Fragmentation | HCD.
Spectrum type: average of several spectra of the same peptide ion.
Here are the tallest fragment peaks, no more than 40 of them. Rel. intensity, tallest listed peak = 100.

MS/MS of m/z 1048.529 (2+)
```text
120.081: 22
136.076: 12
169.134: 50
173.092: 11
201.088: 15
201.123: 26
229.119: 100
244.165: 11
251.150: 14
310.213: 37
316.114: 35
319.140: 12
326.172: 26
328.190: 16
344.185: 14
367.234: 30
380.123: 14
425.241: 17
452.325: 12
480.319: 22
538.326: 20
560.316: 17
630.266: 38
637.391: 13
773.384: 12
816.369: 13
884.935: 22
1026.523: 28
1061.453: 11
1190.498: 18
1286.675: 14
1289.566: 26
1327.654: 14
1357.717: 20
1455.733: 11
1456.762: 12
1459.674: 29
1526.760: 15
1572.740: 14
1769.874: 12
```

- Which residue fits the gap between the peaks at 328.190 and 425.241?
  Gap of 97.051 observed, consistent with residue mass 97.053 for proline (P).

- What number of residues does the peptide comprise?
  The peptide has 19 residues.

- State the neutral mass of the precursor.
  Result 2095.043 Da; calc: (m/z − 1.00728) × 2.

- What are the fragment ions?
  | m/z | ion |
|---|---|
| 201.123 | a2 |
| 229.119 | b2 |
| 251.150 | internal-HI |
| 310.213 | internal-PVL |
| 326.172 | internal-EVP |
| 328.190 | b3 |
| 367.234 | internal-PVLG |
| 380.123 | y3 |
| 425.241 | b4 |
| 480.319 | internal-PVLGI |
| 630.266 | y5 |
| 637.391 | b6 |
| 816.369 | y7 |
| 884.935 | y16 2+ |
| 1061.453 | y9 |
| 1190.498 | y10 |
| 1289.566 | y11 |
| 1459.674 | y13 |
| 1572.740 | y14 |

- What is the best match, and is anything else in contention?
  1. VEVPVLGIVENMSVHIC(cam)SN	99%

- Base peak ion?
  The peak at m/z 229.119 is b2: the first 2 residues (VE), charge 1+.

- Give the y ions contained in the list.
  y3, y5, y7, y9, y10, y11, y13, y14 and y16.

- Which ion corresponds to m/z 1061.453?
  The annotation at m/z 1061.453 is y9, which stands for the last 9 residues (NMSVHICSN), charge 1+.